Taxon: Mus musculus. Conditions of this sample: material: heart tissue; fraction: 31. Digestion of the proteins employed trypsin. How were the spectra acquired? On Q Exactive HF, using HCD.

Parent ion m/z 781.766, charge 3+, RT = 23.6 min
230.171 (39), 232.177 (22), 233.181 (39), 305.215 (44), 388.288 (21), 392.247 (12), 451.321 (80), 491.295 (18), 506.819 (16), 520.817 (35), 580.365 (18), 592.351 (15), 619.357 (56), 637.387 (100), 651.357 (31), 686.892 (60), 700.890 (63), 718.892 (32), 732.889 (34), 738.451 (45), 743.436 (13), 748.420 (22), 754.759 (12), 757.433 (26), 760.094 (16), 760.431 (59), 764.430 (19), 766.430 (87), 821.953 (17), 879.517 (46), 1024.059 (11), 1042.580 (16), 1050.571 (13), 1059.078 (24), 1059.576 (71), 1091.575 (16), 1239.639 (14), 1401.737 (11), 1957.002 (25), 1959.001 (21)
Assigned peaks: 451.321 = y1 +K(tmtpro); 580.365 = y2 +E; 637.387 = y3 +G; 766.430 = y4 +E; 879.517 = y5 +I; 1042.580 = y6 +Y; 392.247 = b1 +(tmtpro)-S; 520.817 = b4^2 +K(tmtpro)SE; 651.357 = b6^2 +M(ox)N; 732.889 = b7^2 +Y; 748.420 = y4-H2O; 760.431 = p-CH4SO^3; 305.215 = whole tag
Rank 1: (tmtpro)-SK(tmtpro)SEM(ox)NYIEGEK(tmtpro)
Conf.: 99%
Mods: a TMTpro tag on the N-terminus, a TMTpro tag on K2, oxidation on M5 and a TMTpro tag on K12 | Calculated mass: 2342.2609 Da | Source protein: Sorbin and SH3 domain-containing protein 1 (Sorbs1, Q62417) | Neutral mass: 2342.276 Da | Order not shown by the fragments: K2-E4, M5-N6